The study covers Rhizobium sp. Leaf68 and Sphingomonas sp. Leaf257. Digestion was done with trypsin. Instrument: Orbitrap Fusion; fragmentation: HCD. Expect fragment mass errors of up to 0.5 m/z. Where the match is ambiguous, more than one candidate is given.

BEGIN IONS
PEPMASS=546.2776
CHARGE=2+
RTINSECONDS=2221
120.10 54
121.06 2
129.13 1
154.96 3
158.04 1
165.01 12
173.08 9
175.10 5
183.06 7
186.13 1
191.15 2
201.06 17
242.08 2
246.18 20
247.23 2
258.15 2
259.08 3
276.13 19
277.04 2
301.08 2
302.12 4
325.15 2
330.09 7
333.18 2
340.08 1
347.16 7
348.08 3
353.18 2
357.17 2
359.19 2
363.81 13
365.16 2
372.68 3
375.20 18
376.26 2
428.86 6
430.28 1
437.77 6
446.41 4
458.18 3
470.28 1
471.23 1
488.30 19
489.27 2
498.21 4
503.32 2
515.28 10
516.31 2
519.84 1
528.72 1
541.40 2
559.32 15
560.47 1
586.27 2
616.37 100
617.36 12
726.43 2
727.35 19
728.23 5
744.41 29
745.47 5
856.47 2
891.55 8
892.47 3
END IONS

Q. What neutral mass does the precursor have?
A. 1090.541 Da = 2 × (m/z − 1.00728).

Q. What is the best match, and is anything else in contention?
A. EAFQGAIEAR
Confidence: near certain
Other possibilities: none close

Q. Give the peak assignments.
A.
175.10  y1
246.18  y2
375.20  y3
488.30  y4
559.32  y5
616.37  y6
744.41  y7
372.68  y7++
891.55  y8
446.41  y8++
201.06  b2
726.43  y7-H2O
727.35  y7-NH3
363.81  y7-H2O++
183.06  b2-H2O
330.09  b3-H2O
458.18  b4-H2O
515.28  b5-H2O
173.08  a2
120.10  immonium F
376.26  y3 iso1
489.27  y4 iso1
560.47  y5 iso1
617.36  y6 iso1
728.23  y7-NH3 iso1
745.47  y7 iso1
892.47  y8 iso1

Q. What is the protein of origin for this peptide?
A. Transketolase (tkt, A0ABU5LTT5, Sphingomonas sanguinis), residues 322 to 331; number of other genes with the same peptide: 1.

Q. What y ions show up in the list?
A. y1, y2, y3, y4, y5, y6, y7 and y8.